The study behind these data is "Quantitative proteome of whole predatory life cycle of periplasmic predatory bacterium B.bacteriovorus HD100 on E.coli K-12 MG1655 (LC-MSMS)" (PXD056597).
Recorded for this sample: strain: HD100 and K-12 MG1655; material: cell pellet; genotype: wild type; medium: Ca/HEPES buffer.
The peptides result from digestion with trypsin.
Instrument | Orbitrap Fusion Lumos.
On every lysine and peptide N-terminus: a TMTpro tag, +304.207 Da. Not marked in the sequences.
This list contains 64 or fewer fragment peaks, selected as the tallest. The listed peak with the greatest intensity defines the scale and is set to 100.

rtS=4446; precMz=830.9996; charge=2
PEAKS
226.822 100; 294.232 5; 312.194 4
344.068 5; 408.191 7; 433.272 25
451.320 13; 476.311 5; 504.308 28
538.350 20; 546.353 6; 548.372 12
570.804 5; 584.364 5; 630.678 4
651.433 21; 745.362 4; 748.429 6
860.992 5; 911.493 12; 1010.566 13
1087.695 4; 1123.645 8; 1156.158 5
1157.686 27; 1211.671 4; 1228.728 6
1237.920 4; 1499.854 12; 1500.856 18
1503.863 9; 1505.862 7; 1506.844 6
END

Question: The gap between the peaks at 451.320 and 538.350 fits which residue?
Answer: The residue mass of serine (S) is 87.032, which matches the gap of 87.030.

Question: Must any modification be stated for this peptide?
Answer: No, none to report.

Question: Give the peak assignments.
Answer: {"b2": 504.308, "y7": 1157.686, "b1": 433.272, "y3": 651.433, "y2": 538.350, "b6": 1010.566, "y1": 451.320, "b5": 911.493, "b7": 1123.645, "internal PFY": 408.191, "b4": 748.429, "y8": 1228.728, "a2": 476.311}

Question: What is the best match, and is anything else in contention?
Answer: QAPFYVISK
Match confidence: high, 99%

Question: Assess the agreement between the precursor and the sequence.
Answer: From the calculated m/z, 830.9995, an error of +0.1 ppm follows.

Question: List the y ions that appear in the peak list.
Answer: y1, y2, y3, y7 and y8.

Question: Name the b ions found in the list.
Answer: b1, b2, b4, b5, b6 and b7.

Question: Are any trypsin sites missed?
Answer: None.